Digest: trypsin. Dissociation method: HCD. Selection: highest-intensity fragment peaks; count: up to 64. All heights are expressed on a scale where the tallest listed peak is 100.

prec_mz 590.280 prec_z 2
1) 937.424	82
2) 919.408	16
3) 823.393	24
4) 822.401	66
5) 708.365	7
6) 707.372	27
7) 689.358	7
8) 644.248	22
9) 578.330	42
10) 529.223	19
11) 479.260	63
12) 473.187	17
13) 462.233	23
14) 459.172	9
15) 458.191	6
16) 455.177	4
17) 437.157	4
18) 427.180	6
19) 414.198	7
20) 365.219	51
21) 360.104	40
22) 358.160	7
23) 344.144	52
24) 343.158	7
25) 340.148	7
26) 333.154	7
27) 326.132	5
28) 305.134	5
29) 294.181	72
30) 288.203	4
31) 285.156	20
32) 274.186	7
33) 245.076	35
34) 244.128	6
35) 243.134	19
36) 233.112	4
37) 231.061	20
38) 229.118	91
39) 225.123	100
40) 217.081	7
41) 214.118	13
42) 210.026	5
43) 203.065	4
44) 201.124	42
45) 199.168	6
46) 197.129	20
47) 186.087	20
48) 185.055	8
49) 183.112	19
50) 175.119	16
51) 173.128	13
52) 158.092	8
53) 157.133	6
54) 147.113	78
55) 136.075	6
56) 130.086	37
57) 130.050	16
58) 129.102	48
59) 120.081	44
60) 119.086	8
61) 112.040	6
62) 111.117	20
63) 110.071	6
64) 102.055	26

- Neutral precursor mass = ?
  Taking the proton mass 1.00728 off the m/z and then multiplying by 2 gives 1178.545 Da.

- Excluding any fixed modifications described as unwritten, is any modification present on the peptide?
  Yes, namely acetylation on the N-terminus.

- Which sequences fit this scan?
  [Acetyl]-SLDDEVNAFK
Est. probability: 0.99

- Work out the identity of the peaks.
  y1 at 147.113 | y2 at 294.181 | y3 at 365.219 | y4 at 479.260 | y5 at 578.330 | y6 at 707.372 | y7 at 822.401 | y8 at 937.424 | b1 at 130.050 | b2 at 243.134 | b3 at 358.160 | b4 at 473.187 | y1-H2O at 129.102 | y1-NH3 at 130.086 | y4-NH3 at 462.233 | y6-H2O at 689.358 | y8-H2O at 919.408 | b2-H2O at 225.123 | b3-H2O at 340.148 | b4-H2O at 455.177 | a1 at 102.055 | int NA-CO at 158.092 | int NA at 186.087 | int LD-CO at 201.124 | int DD-CO at 203.065 | int VN at 214.118 | int DE-CO at 217.081 | int LD at 229.118 | int DD at 231.061 | int DE at 245.076 | int VNA at 285.156 | int NAF at 333.154 | int EVN at 343.158 | int LDD at 344.144 | int DDE at 360.104 | int EVNA at 414.198 | int DEVN at 458.191 | int DDEV at 459.172 | Imm-F at 120.081

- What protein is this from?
  Septin-6 (SEPTIN6, Q14141), residues 388 to 397.

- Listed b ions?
  b1, b2, b3 and b4.